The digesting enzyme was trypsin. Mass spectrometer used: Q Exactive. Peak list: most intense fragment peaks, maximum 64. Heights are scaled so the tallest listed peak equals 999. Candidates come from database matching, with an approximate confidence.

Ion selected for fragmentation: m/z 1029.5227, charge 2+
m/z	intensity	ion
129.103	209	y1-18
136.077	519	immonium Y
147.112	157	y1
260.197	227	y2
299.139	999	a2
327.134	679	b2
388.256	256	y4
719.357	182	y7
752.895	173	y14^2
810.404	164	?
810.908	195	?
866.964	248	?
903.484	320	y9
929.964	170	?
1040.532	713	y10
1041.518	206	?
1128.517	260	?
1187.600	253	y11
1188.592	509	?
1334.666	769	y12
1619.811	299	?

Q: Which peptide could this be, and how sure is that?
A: YYLNGIFFHAIESDGALK
Reliability: 0.99

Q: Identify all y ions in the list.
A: y1, y2, y4, y7, y9, y10, y11, y12 and y14.

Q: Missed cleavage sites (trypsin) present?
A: Missed sites: 0.

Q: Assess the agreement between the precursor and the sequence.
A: The error is +2.4 ppm relative to the theoretical m/z of 1029.5202.